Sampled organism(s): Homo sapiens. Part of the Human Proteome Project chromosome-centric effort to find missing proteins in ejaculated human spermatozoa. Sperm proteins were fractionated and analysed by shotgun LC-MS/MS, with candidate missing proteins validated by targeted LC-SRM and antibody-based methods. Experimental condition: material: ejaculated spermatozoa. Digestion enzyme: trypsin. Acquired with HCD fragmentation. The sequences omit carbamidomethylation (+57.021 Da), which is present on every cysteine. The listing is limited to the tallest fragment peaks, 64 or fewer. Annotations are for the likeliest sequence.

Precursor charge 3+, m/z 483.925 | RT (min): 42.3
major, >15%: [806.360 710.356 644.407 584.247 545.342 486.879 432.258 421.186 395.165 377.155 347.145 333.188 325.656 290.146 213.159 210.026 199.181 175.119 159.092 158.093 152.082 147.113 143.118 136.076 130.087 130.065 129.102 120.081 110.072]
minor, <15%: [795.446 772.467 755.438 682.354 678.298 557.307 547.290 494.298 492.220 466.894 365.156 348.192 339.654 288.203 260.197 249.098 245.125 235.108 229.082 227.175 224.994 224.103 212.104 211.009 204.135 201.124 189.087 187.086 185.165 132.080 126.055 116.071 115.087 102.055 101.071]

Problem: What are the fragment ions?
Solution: 101.071: immonium Q, 110.072: immonium H, 152.082: a1, 158.093: y1-NH3, 159.092: immonium W, 175.119: y1, 245.125: y2-NH3, 249.098: b2-H2O, 333.188: y3, 339.654: b5^2, 377.155: b3-H2O, 395.165: b3, 432.258: y4, 492.220: b4, 545.342: y5, 644.407: y6, 678.298: b5, 755.438: y7-NH3, 772.467: y7, 806.360: b6

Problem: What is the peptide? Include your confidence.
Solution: [Acetyl]-HSQPWQVLVASR
Assignment confidence: very high, 99%
Also possible: none in contention

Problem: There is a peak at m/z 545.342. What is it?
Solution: The ion at m/z 545.342 is y5, corresponding to the last 5 residues (LVASR), charge 1+.

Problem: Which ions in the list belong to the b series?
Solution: b3, b4, b5 and b6.